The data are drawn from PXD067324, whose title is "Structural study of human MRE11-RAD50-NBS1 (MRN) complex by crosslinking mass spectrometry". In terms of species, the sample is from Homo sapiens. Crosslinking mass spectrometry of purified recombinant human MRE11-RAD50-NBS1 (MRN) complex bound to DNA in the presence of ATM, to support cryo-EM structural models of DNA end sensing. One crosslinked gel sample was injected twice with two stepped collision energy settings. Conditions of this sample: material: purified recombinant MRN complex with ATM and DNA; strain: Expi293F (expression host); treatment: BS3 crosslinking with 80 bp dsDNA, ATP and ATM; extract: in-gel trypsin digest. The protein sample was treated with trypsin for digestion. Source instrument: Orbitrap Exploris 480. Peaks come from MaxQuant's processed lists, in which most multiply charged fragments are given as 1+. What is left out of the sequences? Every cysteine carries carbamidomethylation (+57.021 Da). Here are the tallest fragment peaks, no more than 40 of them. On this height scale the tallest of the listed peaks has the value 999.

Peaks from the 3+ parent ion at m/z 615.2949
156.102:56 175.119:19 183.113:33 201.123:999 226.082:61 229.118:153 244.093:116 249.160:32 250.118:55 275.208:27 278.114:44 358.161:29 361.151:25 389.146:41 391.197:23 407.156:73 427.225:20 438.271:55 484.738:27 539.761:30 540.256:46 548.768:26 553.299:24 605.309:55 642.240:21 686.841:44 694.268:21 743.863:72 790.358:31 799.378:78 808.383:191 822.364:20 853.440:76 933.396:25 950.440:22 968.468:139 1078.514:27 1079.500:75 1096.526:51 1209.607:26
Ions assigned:
a2 201.12
internal EN-H2O 226.08
b2 229.12
internal EN 244.09
internal NY-CO 250.12
y2 275.21
internal NY 278.11
b3 358.16
internal ENY-H2O 389.15
internal NYI 391.20
internal ENY 407.16
y7++ 427.23
y3 438.27
y8++ 484.74
y9-H2O++ 539.76
y9-NH3++ 540.26
y9++ 548.77
y4 553.30
y10++ 605.31
y11++ 686.84
y12++ 743.86
y13-H2O++ 799.38
y13++ 808.38
y7 853.44
y8 968.47
y9-H2O 1078.51
y9-NH3 1079.50
y9 1096.53
y10 1209.61
Match: DIENYIQDGKDDYKK
Certainty: 0.99
Other candidates: nothing close
Calculated monoisotopic mass: 1842.8636 Da
Mass error: -0.4 ppm
Matched intensity: 90%
Cleavages seen: 10 of 14
Species: Homo sapiens
Order not fixed by the main ion series: D1-I2, G9-D11